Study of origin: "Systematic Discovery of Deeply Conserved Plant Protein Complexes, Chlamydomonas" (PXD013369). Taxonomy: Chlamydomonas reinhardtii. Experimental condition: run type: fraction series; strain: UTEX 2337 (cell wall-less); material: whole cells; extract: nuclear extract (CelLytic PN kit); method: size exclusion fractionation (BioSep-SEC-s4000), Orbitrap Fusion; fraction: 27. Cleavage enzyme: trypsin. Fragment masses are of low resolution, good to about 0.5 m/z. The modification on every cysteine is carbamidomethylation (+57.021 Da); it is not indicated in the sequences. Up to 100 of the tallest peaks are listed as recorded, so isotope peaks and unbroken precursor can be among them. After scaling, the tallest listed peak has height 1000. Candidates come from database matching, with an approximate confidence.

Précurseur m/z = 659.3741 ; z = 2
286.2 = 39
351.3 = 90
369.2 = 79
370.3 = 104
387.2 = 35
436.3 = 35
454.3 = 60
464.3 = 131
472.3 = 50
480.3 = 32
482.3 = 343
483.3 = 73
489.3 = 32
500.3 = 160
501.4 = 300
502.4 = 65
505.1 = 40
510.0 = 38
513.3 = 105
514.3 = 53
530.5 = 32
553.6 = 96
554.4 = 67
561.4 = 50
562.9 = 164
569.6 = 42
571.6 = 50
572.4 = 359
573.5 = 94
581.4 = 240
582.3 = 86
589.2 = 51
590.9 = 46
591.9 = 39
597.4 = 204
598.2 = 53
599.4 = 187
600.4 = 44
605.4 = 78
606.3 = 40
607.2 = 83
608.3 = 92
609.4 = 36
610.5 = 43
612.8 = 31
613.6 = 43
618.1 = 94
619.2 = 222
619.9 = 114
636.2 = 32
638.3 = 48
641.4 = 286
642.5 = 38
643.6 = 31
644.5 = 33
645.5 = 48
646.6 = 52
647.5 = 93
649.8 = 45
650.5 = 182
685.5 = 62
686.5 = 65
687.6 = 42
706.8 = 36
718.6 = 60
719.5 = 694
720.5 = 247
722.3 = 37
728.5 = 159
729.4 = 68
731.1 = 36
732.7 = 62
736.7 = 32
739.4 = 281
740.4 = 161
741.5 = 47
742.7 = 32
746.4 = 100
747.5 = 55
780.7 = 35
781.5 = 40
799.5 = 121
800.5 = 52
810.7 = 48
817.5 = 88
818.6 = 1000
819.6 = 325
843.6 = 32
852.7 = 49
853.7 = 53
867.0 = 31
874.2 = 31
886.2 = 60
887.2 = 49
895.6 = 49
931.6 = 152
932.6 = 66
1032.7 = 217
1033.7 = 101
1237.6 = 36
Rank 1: EGVTIVFAPSGIK
Certainty: very high
Mods: none; Calculated mass: 1316.7340 Da; Cleavages seen: 6 of 12; Taxon: Chlamydomonas reinhardtii; Neutral mass: 1316.734 Da; Order taken from the database: E1-V3, P9-K13
Peak assignments: y8 818.6, y7 719.5, y6 572.4, b5-H2O 482.3, y8 isotope 819.6, y5 501.4, y7 isotope 720.5, b6-H2O 581.4, y10 1032.7, b6 599.4, prec-H2O^2+ 650.5, b5 500.3, b7-H2O 728.5, y9 931.6, b8-H2O 799.5, y10 isotope 1033.7, b7 746.4, y6 isotope 573.5, y7-H2O^2+ 351.3, b8 817.5, b6-H2O isotope 582.3, b4-H2O 369.2, b5-H2O isotope 483.3, b7-H2O isotope 729.4, y9 isotope 932.6, y5 isotope 502.4, b7 isotope 747.5, a5 472.3, b6 isotope 600.4, b3 286.2, b4 387.2